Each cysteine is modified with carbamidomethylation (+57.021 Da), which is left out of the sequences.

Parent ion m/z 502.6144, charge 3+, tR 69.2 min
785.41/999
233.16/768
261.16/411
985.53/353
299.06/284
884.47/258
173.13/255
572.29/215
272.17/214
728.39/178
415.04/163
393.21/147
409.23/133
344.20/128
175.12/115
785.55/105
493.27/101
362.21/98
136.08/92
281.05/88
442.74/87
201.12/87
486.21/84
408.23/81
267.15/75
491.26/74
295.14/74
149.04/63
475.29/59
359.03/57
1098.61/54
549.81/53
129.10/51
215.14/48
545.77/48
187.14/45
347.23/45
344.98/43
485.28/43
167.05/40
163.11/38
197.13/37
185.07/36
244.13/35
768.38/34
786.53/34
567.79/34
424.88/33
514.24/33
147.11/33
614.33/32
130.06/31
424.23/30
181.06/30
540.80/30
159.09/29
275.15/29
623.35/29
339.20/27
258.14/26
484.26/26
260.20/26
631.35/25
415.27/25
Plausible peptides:
1) LFFLTVGGVYHPR 0.99
PTMs: none
Precursor error: +1.5 ppm
Matched intensity: 75%
Bonds covered: 10 of 12
Organism: Mus musculus
Peptide ends: one end was not made by the enzyme
Residues whose order the peaks leave open: L1-F2, G8-V9
Fragment annotation: 175.12 -> y1 | 272.17 -> y2 | 409.23 -> y3 | 572.29 -> y4 | 728.39 -> y6 | 785.41 -> y7 | 393.21 -> y7++ | 884.47 -> y8 | 442.74 -> y8++ | 985.53 -> y9 | 493.27 -> y9++ | 1098.61 -> y10 | 549.81 -> y10++ | 623.35 -> y11++ | 261.16 -> b2 | 408.23 -> b3 | 768.38 -> y7-NH3 | 484.26 -> y9-H2O++ | 540.80 -> y10-H2O++ | 614.33 -> y11-H2O++ | 233.16 -> a2 | 173.13 -> int TV-CO | 187.14 -> int LT-CO | 197.13 -> int LT-H2O | 201.12 -> int TV | 215.14 -> int LT | 258.14 -> int TVG | 267.15 -> int FF-CO | 295.14 -> int FF | 344.20 -> int FLT-H2O | 362.21 -> int FLT | 136.08 -> imm(Y)

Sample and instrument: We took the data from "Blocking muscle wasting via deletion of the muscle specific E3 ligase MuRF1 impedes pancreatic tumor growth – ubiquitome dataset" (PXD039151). Source organism: Mus musculus. Recorded for this sample: material: tibialis anterior muscle (pooled); extract: diGly (K-ε-GG) ubiquitin remnant peptide enrichment. Digest: trypsin. Spectra from Orbitrap Fusion Lumos, fragmentation method HCD.